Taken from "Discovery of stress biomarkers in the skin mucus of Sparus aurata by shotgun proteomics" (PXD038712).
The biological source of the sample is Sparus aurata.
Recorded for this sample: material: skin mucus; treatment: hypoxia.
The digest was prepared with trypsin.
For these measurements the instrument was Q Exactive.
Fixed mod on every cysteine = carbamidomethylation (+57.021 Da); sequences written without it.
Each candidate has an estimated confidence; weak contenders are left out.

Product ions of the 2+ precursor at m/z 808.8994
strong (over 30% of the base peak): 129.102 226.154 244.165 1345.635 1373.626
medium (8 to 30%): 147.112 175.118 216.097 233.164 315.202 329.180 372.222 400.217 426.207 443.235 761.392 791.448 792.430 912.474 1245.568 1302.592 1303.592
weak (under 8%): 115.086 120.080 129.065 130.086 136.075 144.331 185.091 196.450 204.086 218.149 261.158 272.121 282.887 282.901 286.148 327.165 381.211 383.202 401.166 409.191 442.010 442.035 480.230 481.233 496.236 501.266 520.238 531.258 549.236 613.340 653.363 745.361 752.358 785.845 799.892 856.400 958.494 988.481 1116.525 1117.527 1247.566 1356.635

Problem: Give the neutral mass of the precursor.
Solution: The m/z less the proton mass (1.00728), all multiplied by 2, is 1615.784 Da.

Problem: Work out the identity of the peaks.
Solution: 147.11 [y1 +K], 244.17 [y2 +P], 315.20 [y3 +A], 372.22 [y4 +G], 501.27 [y5 +E], 856.40 [y8 +PEE], 1356.64 [y12], 752.36 [y13 2+ +F], 261.16 [b2 +LF], 761.39 [b6], 1116.53 [b9 +PEE], 1245.57 [b10 +E], 1302.59 [b11 +G], 1373.63 [b12 +A], 129.10 [y1-H2O], 130.09 [y1-NH3], 226.15 [y2-H2O], 233.16 [a2], 1345.64 [a12], 799.89 [p-H2O 2+], 129.07 [internal GA], 216.10 [internal SQ], 286.15 [internal RE], 383.20 [internal REP], 120.08 [imm F], 1303.59 [b11 13C]

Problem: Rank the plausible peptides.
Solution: LFSQREPEEEGAPK (confident)

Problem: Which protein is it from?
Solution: Cohesin subunit SA (STAG2, A0A671YXC6), residues 430 to 443.

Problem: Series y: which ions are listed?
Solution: y1, y2, y3, y4, y5, y8, y12 and y13.

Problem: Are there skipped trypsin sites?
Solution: 1 missed: after R5.

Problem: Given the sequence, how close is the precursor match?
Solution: Against the calculated m/z of 808.8994, the error is 0.0 ppm.